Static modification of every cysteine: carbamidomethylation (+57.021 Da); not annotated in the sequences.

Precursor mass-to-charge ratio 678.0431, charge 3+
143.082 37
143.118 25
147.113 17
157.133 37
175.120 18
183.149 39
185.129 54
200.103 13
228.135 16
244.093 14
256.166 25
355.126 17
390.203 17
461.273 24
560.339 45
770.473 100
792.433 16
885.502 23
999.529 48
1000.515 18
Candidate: LAAFFELVQQDPIVSQVK
Estimated probability: 90%
Other possibilities: none close
Modifications: none
Calculated mass: 2031.1041 Da
Precursor error: +1.7 ppm
Bond coverage: 8 of 17
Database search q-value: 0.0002
Observed mass: 2031.107 Da
Stretches of unproven order: L1-A2, F4-L7, V8-Q10, P12-I13, S15-V17
Fragment matches:
  770.473 y7
  185.129 b2
  560.339 y5
  143.082 int(AA)
  157.133 a2
  256.166 b3
  461.273 y4
  885.502 y8
  390.203 int(FEL)
  147.113 y1
  228.135 int(VQ)
  792.433 b7
  244.093 int(QD)

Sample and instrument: The sample was sourced from Microbacterium sp. Conditions of this sample: strain: HG3. Digestion enzyme: trypsin. For these measurements the instrument was Q Exactive HF.